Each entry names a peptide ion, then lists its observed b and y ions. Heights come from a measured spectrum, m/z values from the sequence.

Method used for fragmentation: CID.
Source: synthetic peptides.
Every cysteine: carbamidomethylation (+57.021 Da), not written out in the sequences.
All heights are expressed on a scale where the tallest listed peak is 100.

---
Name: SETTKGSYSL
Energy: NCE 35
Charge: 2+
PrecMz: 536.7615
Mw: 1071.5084
mz_values: [856.441,217.082,854.389,941.421,471.214,755.393,219.134,691.326,526.251,654.346,318.130,382.197,428.724,419.177,547.272,604.294,493.245,378.200,469.229,427.698,274.140,346.167,327.676,302.650,985.484]
intensity_values: [100,39,32,24,19,18,18,12,9,8,8,8,7,5,4,1,1,1,1,1,1,1,1,1,1]
ion: ["y8+","b2+","b8+","b9+","b9++","y7+","y2+","b7+","y5+","y6+","b3+","y3+","y8++","b4+","b5+","b6+","y9++","y7++","y4+","b8++","b5++","b7++","y6++","b6++","y9+"]

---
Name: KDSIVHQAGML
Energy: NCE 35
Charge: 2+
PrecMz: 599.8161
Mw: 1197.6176
mz_values: [534.269,543.314,1070.530,535.769,656.318,519.260,680.373,440.238,755.387,808.431,478.255,936.490,955.503,244.129,444.245,1067.530,868.471,879.468,331.161,391.201,263.142,272.160,378.197,320.164]
intensity_values: [100,41,19,15,11,11,9,7,7,7,6,5,4,4,4,4,3,2,2,2,2,2,1,1]
ion: ["b10++","b5+","y10+","y10++","y6+","y5+","b6+","b8++","y7+","b7+","y9++","b9+","y9+","b2+","b4+","b10+","y8+","b8+","b3+","y4+","y2+","b5++","y7++","y3+"]

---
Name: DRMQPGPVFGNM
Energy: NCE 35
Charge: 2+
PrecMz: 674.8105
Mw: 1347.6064
mz_values: [531.234,818.387,881.430,600.285,1028.498,468.191,685.309,628.287,664.312,514.753,1085.520,321.123,946.445,403.176,617.297,264.101,721.334,1077.486,543.263,272.135,1199.563,567.260,782.361,441.219,343.158,391.684,1233.587]
intensity_values: [100,94,37,35,21,18,9,8,6,6,5,4,4,3,3,2,2,2,2,2,1,1,1,1,1,1,1]
ion: ["b4+","y8+","b8+","b11++","b9+","y4+","b6+","b5+","y6+","b9++","b10+","y3+","y9+","b3+","y11++","y2+","y7+","y10+","b10++","b2+","b11+","y5+","b7+","b8++","b6++","b7++","y11+"]

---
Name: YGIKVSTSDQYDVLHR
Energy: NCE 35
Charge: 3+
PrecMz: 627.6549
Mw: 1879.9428
mz_values: [802.421,639.357,561.340,951.478,425.262,853.923,476.243,710.347,774.394,540.272,524.330,660.813,679.317,648.372,1079.537,465.743,312.178,401.714,836.451,859.447,785.393,523.257,462.271,728.851,262.669,334.176,320.182,221.092,749.419,930.479,213.135,1357.627,1045.506,281.173,375.213,1569.780,1419.686]
intensity_values: [100,87,79,71,67,66,65,64,57,54,52,37,36,32,29,29,29,26,24,23,23,23,22,16,14,13,13,11,10,10,7,5,5,4,3,3,1]
ion: ["y6+","y5+","b5+","b9+","y3+","b15++","b9++","y12++","y13++","b10++","y4+","y11++","b12++","b6+","b10+","y7++","y2+","y6++","b8+","y15++","b14++","y8++","b4+","b13++","y4++","b3+","y5++","b2+","b7+","y7+","y3++","b12+","y8+","b5++","b7++","b14+","y12+"]

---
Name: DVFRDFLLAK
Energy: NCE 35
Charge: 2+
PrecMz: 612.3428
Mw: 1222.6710
mz_values: [554.829,1006.536,1077.573,893.452,591.386,633.299,218.150,331.234,518.272,780.367,505.295,706.413,447.229,444.318,503.771,539.290,1009.583,862.515,431.761,317.153,296.197,390.687,215.103,362.171]
intensity_values: [100,28,25,19,17,14,8,6,4,4,4,3,2,2,2,1,1,1,1,1,1,1,1,1]
ion: ["y9++","b8+","b9+","b7+","y5+","b5+","y2+","y3+","b4+","b6+","y8++","y6+","b7++","y4+","b8++","b9++","y8+","y7+","y7++","b5++","y5++","b6++","b2+","b3+"]

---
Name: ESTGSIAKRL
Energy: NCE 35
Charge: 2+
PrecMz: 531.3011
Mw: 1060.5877
mz_values: [466.780,465.754,487.335,423.264,744.473,600.419,416.298,687.451,288.203,372.740,845.520,344.229,774.399,375.151,217.082,462.183,575.267,646.304,930.500,318.130,932.552,387.703]
intensity_values: [100,82,47,34,29,24,19,16,15,15,7,3,2,1,1,1,1,1,1,1,1,1]
ion: ["y9++","b9++","y4+","y8++","y7+","y5+","y3+","y6+","y2+","y7++","y8+","y6++","b8+","b4+","b2+","b5+","b6+","b7+","b9+","b3+","y9+","b8++"]

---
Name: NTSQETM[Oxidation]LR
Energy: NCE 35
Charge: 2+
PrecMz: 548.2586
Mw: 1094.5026
mz_values: [880.419,665.329,216.098,793.387,536.286,440.713,491.237,288.203,435.238,560.231,175.119,808.314,397.197,303.130,921.398,661.279,981.467,268.647,333.168]
intensity_values: [100,49,45,38,37,29,25,19,14,12,7,7,6,6,6,5,1,1,1]
ion: ["y7+","y5+","b2+","y6+","y4+","y7++","y8++","y2+","y3+","b5+","y1+","b7+","y6++","b3+","b8+","b6+","y8+","y4++","y5++"]

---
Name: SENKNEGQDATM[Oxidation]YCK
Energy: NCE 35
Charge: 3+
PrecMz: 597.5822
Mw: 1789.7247
mz_values: [787.832,718.290,789.327,904.354,822.817,444.196,537.228,501.710,617.242,217.082,470.207,887.385,702.305,587.752,759.327,359.649,516.710,452.681,661.270,545.221,307.143,730.811,742.802,395.167,1002.412,573.263,1073.449,380.167,666.763,459.220,852.354,1032.412,1089.434,351.656,331.125,309.125,1174.497,1332.520,1218.477]
intensity_values: [100,56,42,34,31,28,24,22,20,17,15,15,11,11,9,9,8,8,8,7,6,6,5,5,5,5,4,4,3,2,2,1,1,1,1,1,1,1,1]
ion: ["y13++","y5+","y6+","y7+","b14++","b8++","b10++","b9++","y4+","b2+","y3+","b8+","b6+","b11++","b7+","y5++","y8++","y7++","b12++","y9++","y2+","y12++","b13++","y6++","b9+","b5+","b10+","b7++","y11++","b4+","y14++","y8+","y9+","b6++","b3+","y4++","b11+","y11+","y10+"]